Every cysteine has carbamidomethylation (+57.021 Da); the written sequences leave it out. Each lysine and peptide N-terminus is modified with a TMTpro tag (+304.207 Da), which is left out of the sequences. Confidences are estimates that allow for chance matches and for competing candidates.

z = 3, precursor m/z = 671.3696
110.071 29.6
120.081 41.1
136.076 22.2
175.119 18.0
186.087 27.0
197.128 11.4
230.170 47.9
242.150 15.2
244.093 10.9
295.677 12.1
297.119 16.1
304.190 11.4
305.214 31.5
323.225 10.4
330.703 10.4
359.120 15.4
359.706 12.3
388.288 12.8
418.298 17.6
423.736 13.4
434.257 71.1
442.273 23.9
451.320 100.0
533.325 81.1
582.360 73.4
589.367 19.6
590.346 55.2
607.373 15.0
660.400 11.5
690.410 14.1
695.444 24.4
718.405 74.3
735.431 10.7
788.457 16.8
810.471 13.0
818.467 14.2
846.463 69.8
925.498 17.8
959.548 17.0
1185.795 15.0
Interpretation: EVGQQLQDDLMK
Confidence: 0.99
Alternatives: nothing close
Elemental formula: C74[13C]14H148N18[15N]4O28S | Monoisotopic mass: 2011.0905 Da | Precursor error: -1.8 ppm | Bonds covered: 11 of 11 | Observed mass: 2011.087 Da | Order taken from the database: none
Ion assignments: int GQ (186.09); int QL (242.15); int QD (244.09); whole tag (305.21); int QDD (359.12); b_1+ (434.26); y_1+ (451.32); b_2+ (533.33); y_2+ (582.36); b_3+ (590.35); a_4+ (690.41); y_3+ (695.44); b_4+ (718.41); y_4+ (810.47); a_5+ (818.47); b_5+ (846.46); y_5+ (925.50); b_6+ (959.55)

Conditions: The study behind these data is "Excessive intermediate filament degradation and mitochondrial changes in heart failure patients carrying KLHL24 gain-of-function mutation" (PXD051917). Sampled organism(s): Homo sapiens. Proteins were proteolysed with trypsin. Instrument = Orbitrap Exploris 480; fragmentation = HCD.